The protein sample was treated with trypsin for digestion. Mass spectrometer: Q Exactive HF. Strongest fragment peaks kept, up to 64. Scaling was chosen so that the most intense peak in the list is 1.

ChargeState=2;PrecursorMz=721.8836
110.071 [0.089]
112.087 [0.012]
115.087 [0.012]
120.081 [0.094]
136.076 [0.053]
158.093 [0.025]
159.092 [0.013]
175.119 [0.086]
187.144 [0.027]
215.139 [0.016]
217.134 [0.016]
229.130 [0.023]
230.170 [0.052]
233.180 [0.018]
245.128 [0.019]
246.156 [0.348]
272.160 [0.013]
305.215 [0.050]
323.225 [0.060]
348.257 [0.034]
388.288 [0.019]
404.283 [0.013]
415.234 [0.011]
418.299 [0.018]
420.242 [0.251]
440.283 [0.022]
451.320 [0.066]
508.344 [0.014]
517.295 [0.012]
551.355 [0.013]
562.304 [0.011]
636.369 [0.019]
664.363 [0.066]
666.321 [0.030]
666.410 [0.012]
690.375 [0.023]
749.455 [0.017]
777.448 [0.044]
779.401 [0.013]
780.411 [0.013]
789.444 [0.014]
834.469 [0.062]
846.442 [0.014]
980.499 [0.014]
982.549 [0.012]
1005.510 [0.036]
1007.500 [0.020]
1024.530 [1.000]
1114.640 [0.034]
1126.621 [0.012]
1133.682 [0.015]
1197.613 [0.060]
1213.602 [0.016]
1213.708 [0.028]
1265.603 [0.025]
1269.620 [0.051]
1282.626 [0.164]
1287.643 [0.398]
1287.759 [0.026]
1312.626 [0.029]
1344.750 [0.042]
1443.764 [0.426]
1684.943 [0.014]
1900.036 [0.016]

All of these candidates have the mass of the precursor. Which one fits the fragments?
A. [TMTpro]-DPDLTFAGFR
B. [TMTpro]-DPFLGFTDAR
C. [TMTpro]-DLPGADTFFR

Answer: B ([TMTpro]-DPFLGFTDAR). Tally of matched b and y ions: 4 for A, 10 for B and 2 for C.

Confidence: firm
Explained peaks: R-NH3 immonium at 112.09, F immonium at 120.08, y1-NH3 at 158.09, y1 at 175.12, y2-NH3 at 229.13, y2 at 246.16, cleaved tag at 305.22, int(PFLG) at 415.23, b1 at 420.24, b2 at 517.30, int(PFLGF) at 562.30, a3 at 636.37, b3 at 664.36, y6 at 666.32, a4 at 749.46, b4 at 777.45, y7 at 779.40, b5 at 834.47, y9-H2O at 1005.51, b8 at 1197.61